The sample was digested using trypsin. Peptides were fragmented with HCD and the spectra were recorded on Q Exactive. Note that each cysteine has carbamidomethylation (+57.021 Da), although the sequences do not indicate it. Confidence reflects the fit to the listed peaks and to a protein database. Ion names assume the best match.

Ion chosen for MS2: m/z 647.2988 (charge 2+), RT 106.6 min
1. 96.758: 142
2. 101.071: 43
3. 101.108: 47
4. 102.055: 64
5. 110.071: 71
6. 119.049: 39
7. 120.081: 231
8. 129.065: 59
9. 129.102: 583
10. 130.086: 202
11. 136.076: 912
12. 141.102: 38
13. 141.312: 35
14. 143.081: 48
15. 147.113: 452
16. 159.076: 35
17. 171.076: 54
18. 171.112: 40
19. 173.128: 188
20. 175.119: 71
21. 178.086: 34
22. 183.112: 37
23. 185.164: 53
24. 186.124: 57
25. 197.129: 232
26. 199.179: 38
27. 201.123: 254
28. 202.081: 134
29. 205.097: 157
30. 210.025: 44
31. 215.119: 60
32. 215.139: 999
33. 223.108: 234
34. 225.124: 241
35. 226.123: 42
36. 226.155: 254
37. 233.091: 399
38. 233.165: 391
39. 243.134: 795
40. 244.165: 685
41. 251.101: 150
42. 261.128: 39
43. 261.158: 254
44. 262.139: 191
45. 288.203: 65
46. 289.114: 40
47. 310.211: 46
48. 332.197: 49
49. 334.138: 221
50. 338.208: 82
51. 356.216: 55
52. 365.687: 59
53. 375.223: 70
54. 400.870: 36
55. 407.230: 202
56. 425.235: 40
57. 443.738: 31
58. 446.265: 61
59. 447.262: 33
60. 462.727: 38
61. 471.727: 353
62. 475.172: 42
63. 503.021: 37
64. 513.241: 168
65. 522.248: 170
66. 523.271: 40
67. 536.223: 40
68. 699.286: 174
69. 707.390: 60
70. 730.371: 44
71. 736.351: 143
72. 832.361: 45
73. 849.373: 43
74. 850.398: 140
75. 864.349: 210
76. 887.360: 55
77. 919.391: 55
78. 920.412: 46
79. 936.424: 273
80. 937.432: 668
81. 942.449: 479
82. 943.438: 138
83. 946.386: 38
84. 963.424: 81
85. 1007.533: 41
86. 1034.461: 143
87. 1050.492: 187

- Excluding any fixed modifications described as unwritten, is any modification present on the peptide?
  No reportable modification.

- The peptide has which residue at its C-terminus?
  Residue: lysine (K).

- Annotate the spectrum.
  147.113 -> y1 +K | 244.165 -> y2 +P | 407.230 -> y3 +Y | 730.371 -> y5 +HW | 365.687 -> y5^2 | 942.449 -> y7 +PD | 471.727 -> y7^2 | 522.248 -> y8^2 +T | 251.101 -> b2 +YS | 887.360 -> b7 | 129.102 -> y1-18 | 130.086 -> y1-17 | 226.155 -> y2-18 | 462.727 -> y7-18^2 | 513.241 -> y8-18^2 | 233.091 -> b2-18 | 334.138 -> b3-18 | 223.108 -> a2 | 536.223 -> internal-PDHW | 699.286 -> internal-PDHWY | 101.108 -> Imm-K | 110.071 -> Imm-H | 136.076 -> Imm-Y

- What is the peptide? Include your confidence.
  YSTPDHWYPK
Certainty: firm

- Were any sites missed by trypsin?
  None were missed.

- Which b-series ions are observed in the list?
  b2 and b7.